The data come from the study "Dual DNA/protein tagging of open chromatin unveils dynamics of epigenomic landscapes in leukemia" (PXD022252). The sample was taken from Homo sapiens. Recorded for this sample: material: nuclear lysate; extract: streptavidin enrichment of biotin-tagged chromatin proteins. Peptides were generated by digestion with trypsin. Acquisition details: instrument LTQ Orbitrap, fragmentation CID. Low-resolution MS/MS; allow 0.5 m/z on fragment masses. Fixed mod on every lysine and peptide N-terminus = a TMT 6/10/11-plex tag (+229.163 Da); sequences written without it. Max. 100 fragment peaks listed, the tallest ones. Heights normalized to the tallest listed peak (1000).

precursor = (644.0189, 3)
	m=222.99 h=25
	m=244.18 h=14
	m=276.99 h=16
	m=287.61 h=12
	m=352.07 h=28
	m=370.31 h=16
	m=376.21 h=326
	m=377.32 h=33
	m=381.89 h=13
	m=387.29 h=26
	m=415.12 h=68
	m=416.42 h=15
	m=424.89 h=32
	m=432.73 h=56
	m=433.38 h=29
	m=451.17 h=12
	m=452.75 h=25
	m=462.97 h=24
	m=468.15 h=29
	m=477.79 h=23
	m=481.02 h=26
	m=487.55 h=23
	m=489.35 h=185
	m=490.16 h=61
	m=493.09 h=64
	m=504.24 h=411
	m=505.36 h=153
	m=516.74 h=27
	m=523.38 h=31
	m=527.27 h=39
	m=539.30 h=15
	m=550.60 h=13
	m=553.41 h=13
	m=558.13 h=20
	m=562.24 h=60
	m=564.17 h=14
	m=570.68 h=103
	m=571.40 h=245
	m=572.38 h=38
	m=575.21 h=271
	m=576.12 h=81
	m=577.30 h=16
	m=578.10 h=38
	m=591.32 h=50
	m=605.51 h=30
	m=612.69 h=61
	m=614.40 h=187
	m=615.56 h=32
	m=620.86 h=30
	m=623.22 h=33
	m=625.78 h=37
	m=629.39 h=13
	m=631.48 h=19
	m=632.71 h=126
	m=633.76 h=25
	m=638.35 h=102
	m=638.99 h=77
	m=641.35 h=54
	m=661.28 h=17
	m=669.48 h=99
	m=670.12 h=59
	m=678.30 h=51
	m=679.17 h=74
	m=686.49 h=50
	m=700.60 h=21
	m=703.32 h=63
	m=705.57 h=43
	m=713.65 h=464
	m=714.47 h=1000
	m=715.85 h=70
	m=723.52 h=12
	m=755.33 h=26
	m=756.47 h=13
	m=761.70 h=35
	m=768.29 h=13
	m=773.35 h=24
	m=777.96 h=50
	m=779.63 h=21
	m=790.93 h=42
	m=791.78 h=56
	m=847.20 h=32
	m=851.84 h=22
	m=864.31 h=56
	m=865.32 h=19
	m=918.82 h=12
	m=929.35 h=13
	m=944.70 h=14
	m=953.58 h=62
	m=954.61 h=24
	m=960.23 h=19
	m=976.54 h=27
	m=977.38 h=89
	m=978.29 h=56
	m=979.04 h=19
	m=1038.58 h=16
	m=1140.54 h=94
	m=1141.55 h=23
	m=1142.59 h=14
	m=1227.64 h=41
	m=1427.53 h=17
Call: FTNSGQLYSQAQK
Confidence: 99%
Mods: only the fixed ones
Monoisotopic mass: 1929.0362 Da
Precursor error: -0.7 ppm
Cleavages seen: 7 of 12
From protein: BRISC and BRCA1-A complex member 2 (BABAM2, Q9NXR7)
Location: 333-345
Species: Homo sapiens
Cleavage: one end was not made by the enzyme
Marked peaks: 713.65 b11 2+, 504.24 y2, 376.21 y1, 575.21 y3 or b3-NH3, 614.40 b9 2+, 489.35 b7 2+, 505.36 y2 isotope, 570.68 b8 2+, 638.35 parent-H2O 3+, 669.48 b10-H2O 2+ or y10 2+, 1140.54 b8, 977.38 b7, 703.32 y4, 953.58 y6, 978.29 b7 isotope, 432.73 b6 2+, 864.31 b6, 678.30 b10 2+, 1227.64 b9, 377.32 y1 isotope, 773.35 y5-NH3, 954.61 y6 isotope, 1141.55 b8 isotope, 865.32 b6 isotope